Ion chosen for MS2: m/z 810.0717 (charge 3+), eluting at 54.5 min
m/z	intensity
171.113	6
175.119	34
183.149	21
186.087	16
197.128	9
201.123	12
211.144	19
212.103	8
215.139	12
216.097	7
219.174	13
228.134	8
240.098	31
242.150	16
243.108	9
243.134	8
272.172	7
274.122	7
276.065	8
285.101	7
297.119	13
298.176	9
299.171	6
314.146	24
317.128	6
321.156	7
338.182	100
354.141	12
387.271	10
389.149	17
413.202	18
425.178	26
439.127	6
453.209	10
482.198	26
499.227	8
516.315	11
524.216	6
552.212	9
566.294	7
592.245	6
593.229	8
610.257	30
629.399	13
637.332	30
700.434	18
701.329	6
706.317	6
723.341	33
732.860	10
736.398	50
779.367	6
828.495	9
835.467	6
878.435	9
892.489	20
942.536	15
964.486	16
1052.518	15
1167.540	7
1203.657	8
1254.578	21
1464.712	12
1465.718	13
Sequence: [-17.0265]-QQGQGQIQLPLSDC[+57.0215]GVVALDYR
Confidence in the match: confident, 99%
Mods: cyclisation to pyroglutamate on the N-terminus and carbamidomethylation on C14; Theoretical neutral mass: 2427.1853 Da; Precursor error: +3.3 ppm; Share of listed intensity explained: 75%; Bonds covered: 18 of 21; Precursor neutral mass: 2427.193 Da; Order not shown by the fragments: Q1-Q2, Q8-L9, P10-L11
Identified fragments:
* 171.113 = internal VA
* 175.119 = y1
* 183.149 = internal LP-CO
* 186.087 = internal QG
* 201.123 = internal LS
* 211.144 = internal LP
* 212.103 = a2
* 240.098 = b2
* 242.150 = internal QI
* 243.108 = internal GQG
* 276.065 = internal DC[+57.0215]
* 297.119 = b3
* 298.176 = internal PLS
* 299.171 = internal GQI
* 314.146 = internal QGQ
* 317.128 = internal C[+57.0215]GV
* 321.156 = y2-NH3
* 338.182 = y2
* 413.202 = internal PLSD
* 425.178 = b4
* 453.209 = y3
* 482.198 = b5
* 566.294 = y4
* 592.245 = b6-H2O
* 593.229 = b6-NH3
* 610.257 = b6
* 637.332 = y5
* 706.317 = b7-NH3
* 723.341 = b7
* 732.860 = y13^2
* 736.398 = y6
* 835.467 = y7
* 892.489 = y8
* 964.486 = b9
* 1052.518 = y9
* 1167.540 = y10
* 1254.578 = y11
* 1464.712 = y13
* 1465.718 = y13 13C

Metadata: Enzyme: trypsin. Fragmentation was carried out by HCD, with Q Exactive as the instrument.